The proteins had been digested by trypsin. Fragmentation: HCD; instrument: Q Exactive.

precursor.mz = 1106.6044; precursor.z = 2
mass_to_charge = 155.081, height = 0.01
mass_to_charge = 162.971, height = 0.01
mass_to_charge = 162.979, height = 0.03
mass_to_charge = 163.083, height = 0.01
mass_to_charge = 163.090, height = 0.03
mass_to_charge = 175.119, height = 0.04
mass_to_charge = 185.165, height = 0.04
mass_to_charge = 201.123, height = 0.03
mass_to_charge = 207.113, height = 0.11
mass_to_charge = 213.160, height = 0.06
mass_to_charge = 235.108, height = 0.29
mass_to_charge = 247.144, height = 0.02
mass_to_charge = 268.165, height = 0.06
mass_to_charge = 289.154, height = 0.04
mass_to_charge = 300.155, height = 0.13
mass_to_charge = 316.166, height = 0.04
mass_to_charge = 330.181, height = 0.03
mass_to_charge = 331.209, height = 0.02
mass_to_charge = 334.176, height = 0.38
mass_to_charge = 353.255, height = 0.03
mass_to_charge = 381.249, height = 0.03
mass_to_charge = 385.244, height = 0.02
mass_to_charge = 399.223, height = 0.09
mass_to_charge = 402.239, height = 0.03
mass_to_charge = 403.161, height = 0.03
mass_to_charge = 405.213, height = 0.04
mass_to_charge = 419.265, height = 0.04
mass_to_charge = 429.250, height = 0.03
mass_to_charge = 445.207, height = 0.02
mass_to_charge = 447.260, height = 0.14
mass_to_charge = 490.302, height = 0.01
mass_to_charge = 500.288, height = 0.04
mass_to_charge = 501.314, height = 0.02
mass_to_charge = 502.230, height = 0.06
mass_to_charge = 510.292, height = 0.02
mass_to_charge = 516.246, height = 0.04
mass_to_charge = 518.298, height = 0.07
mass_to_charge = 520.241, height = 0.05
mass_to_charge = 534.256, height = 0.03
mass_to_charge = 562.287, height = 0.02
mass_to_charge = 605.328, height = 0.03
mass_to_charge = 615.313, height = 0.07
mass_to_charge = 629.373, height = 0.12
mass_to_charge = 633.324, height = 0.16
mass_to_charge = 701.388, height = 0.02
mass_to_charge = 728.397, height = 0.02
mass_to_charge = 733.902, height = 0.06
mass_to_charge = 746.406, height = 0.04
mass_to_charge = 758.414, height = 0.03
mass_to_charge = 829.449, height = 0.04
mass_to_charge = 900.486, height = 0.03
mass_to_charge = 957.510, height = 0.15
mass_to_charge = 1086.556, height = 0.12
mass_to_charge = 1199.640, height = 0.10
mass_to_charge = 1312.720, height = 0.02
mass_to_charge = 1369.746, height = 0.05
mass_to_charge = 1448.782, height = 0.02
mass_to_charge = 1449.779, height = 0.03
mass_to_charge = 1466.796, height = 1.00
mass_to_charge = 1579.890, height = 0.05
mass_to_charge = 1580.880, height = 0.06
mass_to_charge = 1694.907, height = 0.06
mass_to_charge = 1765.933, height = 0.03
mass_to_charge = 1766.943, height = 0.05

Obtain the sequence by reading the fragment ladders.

At charge 2+, a precursor m/z of 1106.6044 gives a neutral mass of 2211.194 Da.

With water plus a proton (19.018) as the starting point, the y ladder from the C-terminus reads:
y1 175.119: +156.101 = R
y? 331.209: +156.090 = a gap that may be R, or G + V (this step gives no order)
y? 501.314: +170.105 = a gap that may be A + V, or G + L/I (this step gives no order)
y? 629.373: +128.059 = a gap that may be Q, or A + G (this step gives no order)
y? 758.414: +129.041 = E
y? 829.449: +71.035 = A
y? 957.510: +128.061 = a gap that may be Q, or A + G (this step gives no order)
y? 1086.556: +129.046 = E
y? 1199.640: +113.084 = L/I
y? 1369.746: +170.106 = a gap that may be A + V, or G + L/I (this step gives no order)
y? 1466.796: +97.050 = P
y? 1579.890: +113.094 = L/I
y? 1694.907: +115.017 = D
y? 1765.933: +71.026 = A
Difference between MH+ and the last y ion: 446.27 = a gap that this step does not resolve

b-ion ladder, read starting at the N-terminus, from a single proton (1.007):
b2 235.108: +234.101 = a gap that may be A + Y, or F + S, or H + P (this step gives no order)
b3 334.176: +99.068 = V
b4 447.260: +113.084 = L/I
b5 518.298: +71.038 = A
b6 633.324: +115.026 = D
b7 746.406: +113.082 = L/I
b9 900.486: +154.080 = a gap that may be G + P (this step gives no order)
b? 1312.720: +412.234 = a gap that this step does not resolve

From b 900.486, y 1369.746 and the neutral mass: 57.02 = G
From b 900.486, y 1199.640 and the neutral mass: 113.08 = L/I
From b 1312.720, y 957.510 and the neutral mass: 57.02 = G
From b 1312.720, y 829.449 and the neutral mass: 71.04 = A

The steps fix (234.101 Da)VLADLPGLLEGAAE(128.059 Da)(170.105 Da)(156.090 Da)R, where a mass stands for residues that they leave open. L stands for leucine or isoleucine, which have the same mass.

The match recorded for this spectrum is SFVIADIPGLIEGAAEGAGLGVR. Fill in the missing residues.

The gap of 234.101 is SF, calculated 234.100.
The gap of 128.059 is GA, calculated 128.059.
The gap of 170.105 is GL, calculated 170.106.
The gap of 156.090 is GV, calculated 156.090.
Total: 2211.190 Da calculated, 2211.194 Da from the precursor.

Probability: 99%
Peak labels: 155.081 internal PG, 175.119 y1, 185.165 internal VI-CO, 207.113 a2, 213.160 internal VI, 235.108 b2, 247.144 internal FV, 268.165 internal IPG, 300.155 internal IAD, 316.166 b3-H2O, 331.209 y3, 334.176 b3, 381.249 internal IPGL, 399.223 internal VIAD, 419.265 a4, 429.250 b4-H2O, 447.260 b4, 490.302 a5, 500.288 b5-H2O, 501.314 y5, 510.292 internal PGLIE, 518.298 b5, 605.328 a6, 615.313 b6-H2O, 629.373 y7, 633.324 b6, 728.397 b7-H2O, 733.902 y16^2+, 746.406 b7, 758.414 y8, 829.449 y9, 900.486 b9, 957.510 y11, 1086.556 y12, 1199.640 y13, 1312.720 b13, 1369.746 y15, 1448.782 y16-H2O, 1449.779 y16-NH3, 1466.796 y16, 1579.890 y17, 1580.880 y17 M+1, 1694.907 y18, 1765.933 y19, 1766.943 y19 M+1